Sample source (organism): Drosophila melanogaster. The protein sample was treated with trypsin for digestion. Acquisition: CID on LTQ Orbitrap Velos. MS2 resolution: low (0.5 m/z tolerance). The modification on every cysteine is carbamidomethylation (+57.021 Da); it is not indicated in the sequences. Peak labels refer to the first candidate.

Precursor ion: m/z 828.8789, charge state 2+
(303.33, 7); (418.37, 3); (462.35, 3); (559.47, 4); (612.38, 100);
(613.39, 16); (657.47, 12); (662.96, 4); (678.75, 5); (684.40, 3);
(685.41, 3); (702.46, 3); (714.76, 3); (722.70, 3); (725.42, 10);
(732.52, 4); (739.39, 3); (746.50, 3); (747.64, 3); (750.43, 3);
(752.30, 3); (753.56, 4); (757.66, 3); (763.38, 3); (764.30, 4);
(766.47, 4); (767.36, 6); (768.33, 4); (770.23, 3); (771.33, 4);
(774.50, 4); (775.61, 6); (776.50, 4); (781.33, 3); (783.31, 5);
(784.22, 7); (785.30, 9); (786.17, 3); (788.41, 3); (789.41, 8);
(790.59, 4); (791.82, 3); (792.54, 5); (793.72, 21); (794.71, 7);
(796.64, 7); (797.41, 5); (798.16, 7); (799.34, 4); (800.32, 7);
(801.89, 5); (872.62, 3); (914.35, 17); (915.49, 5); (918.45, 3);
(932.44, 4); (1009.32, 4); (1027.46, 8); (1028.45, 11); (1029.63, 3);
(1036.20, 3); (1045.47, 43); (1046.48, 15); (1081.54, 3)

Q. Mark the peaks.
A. y2 at 303.33; y3 at 418.37; y5 at 612.38; y5 13C at 613.39; y11++ at 657.47; y6 at 725.42; b7-H2O at 767.36; b7 at 785.30; b7 13C at 786.17; b8-H2O at 914.35; b8 at 932.44; b9-H2O at 1027.46; b9-NH3 at 1028.45; b9-NH3 13C at 1029.63; b9 at 1045.47; b9 13C at 1046.48

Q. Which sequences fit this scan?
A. EVDPDDNFLPPDQR
Match probability: 0.99

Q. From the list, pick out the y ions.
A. y2, y3, y5, y6 and y11.